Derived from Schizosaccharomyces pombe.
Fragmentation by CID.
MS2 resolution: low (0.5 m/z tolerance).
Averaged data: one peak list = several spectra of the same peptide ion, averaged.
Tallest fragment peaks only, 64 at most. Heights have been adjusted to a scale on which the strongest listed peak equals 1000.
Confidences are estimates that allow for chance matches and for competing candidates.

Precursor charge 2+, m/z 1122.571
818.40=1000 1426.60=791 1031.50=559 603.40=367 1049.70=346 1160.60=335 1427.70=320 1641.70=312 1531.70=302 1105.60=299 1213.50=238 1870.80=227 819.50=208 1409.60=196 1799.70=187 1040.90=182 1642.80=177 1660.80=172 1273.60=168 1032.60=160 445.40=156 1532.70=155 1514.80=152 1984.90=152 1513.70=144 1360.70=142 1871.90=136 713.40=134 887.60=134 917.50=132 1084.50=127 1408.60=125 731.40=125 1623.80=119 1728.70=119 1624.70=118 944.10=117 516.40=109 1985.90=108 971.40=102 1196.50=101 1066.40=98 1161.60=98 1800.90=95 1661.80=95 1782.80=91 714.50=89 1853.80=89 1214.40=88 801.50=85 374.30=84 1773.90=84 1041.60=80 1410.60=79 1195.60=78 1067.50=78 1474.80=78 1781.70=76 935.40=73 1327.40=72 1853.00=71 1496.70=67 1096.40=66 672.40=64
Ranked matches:
- DEIIIEGNSLENVSQSAANIK: 0.50
- DEIILEGNSLENVSQSAANIK: 0.50
Annotation, taking the likeliest candidate: 818.40 y8 | 1426.60 b13 | 1031.50 y10 | 603.40 y6 | 1160.60 y11 | 1427.70 b13 13C | 1641.70 b15 | 1531.70 y15 | 1213.50 b11 | 1870.80 b18 | 819.50 y8 13C | 1409.60 b13-NH3 | 1799.70 b17 | 1660.80 y16 | 1273.60 y12 | 1032.60 y10 13C | 445.40 y4 | 1532.70 y15 13C | 1984.90 b19 | 1513.70 b14 | 1360.70 y13 | 1871.90 b18 13C | 713.40 b6 | 887.60 y17²⁺ | 917.50 y9 | 1084.50 b10 | 1408.60 b13-H2O | 731.40 y7 | 1623.80 b15-H2O | 1728.70 b16 | 944.10 y18²⁺ | 516.40 y5 or y10²⁺ | 1985.90 b19 13C | 971.40 b9 | 1196.50 b11-NH3 | 1066.40 b10-H2O | 1161.60 y11 13C | 1661.80 y16 13C | 1782.80 b17-NH3 | 1853.80 b18-NH3 | 1214.40 b11 13C | 374.30 y3 | 1773.90 y17 | 1410.60 b13-NH3 13C | 1195.60 b11-H2O | 1474.80 y14 | 1781.70 b17-H2O | 1327.40 b12 | 1853.00 b18-H2O | 1496.70 b14-NH3